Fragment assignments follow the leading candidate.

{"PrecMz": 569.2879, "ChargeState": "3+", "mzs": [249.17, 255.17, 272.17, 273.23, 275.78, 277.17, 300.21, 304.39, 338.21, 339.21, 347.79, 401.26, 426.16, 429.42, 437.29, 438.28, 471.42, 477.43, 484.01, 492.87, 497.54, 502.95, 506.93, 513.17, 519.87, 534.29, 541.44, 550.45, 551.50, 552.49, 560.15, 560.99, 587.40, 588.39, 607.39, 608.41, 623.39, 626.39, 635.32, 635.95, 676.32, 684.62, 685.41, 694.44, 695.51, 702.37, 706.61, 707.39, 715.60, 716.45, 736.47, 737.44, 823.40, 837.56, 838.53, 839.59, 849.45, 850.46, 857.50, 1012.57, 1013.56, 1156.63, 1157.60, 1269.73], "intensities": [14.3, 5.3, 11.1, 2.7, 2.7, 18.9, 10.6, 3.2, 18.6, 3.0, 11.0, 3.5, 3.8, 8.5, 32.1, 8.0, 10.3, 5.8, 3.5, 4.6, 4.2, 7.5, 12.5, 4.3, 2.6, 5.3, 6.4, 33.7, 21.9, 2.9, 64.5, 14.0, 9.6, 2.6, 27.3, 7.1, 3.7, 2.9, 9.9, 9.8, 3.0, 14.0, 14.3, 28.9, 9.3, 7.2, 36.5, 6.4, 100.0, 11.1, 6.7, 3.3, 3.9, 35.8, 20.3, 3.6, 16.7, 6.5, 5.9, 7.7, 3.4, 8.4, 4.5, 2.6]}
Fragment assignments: y2 = 338.21, y3 = 437.29, y4++ = 275.78, y5 = 607.39, y5++ = 304.39, y6 = 694.44, y6++ = 347.79, y7 = 857.50, y7++ = 429.42, y8++ = 502.95, y9++ = 560.15, y12++ = 715.60, b2 = 277.17, b5 = 587.40, b6 = 702.37, b7 = 849.45, b8 = 1012.57, b8++ = 506.93, b10 = 1156.63, b11 = 1269.73, b11++ = 635.32, y12-H2O++ = 706.61, b9-H2O++ = 541.44, b11-H2O++ = 626.39, a2 = 249.17, y4 or b9++ = 550.45, y3 M+1 = 438.28, b5 M+1 = 588.39, y5 M+1 = 608.41, y6 M+1 = 695.51, b7 M+1 = 850.46, b8 M+1 = 1013.56, b10 M+1 = 1157.60
Best match: LYPNVDFYSGLVYR (0.99)
Theoretical neutral mass: 1704.8512 Da; Precursor mass error: -5.4 ppm; Bond coverage: 9 of 13; Protein match: Citrate synthase (CHLRE_03g149100v5, A0A2K3DVJ7); Observed mass: 1704.842 Da

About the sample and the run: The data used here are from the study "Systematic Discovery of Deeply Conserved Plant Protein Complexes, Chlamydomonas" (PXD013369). Sample source (organism): Chlamydomonas reinhardtii. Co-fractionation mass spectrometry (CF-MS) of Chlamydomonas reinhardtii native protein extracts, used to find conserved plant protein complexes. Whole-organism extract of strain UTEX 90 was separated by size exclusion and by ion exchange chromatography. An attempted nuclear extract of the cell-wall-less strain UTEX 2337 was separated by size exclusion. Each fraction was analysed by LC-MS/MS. Experimental condition: run type: fraction series; strain: UTEX 2337 (cell wall-less); material: whole cells; extract: nuclear extract (CelLytic PN kit); method: size exclusion fractionation (BioSep-SEC-s4000), Orbitrap Fusion; fraction: 34. Protein cleavage by trypsin. Fragment m/z values are accurate only to about 0.5.